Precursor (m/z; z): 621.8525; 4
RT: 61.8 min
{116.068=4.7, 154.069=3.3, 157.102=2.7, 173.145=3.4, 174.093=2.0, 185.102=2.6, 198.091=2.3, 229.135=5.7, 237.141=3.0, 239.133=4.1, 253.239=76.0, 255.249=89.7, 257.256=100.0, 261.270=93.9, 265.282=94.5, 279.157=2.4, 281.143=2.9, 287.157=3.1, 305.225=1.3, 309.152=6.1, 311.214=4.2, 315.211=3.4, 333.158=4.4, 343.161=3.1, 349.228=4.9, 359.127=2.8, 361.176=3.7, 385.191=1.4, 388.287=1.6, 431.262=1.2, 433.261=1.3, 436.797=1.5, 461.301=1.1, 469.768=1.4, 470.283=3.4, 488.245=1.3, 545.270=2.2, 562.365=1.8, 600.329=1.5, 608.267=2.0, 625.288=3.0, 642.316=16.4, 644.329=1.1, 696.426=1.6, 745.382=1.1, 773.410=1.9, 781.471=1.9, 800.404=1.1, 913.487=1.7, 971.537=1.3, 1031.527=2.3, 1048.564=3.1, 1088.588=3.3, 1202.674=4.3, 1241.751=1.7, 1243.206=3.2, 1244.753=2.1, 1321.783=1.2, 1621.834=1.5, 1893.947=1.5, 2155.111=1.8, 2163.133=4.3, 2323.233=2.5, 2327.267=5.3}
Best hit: [TMTpro]-SK[TMTpro]DLDDQK[TMTpro]PGPSER (0.90)
Formula: C88[13C]21H181N23[15N]6O35; Mass error: +0.3 ppm; Bond coverage: 5 of 13; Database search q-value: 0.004; Observed mass: 2483.381 Da
Peak assignments:
470.283: b3²⁺
488.245: y4
545.270: y5
625.288: y6-NH3
642.316: y6
773.410: y11²⁺
1202.674: y8

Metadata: Taxon: Cricetulus griseus. Sample conditions: run type: fraction series; strain: CHO-K1 GS; material: cells; extract: tryptic peptides, high pH reversed-phase fraction; fraction: fraction 3. Protein cleavage by trypsin. Measured on timsTOF Pro.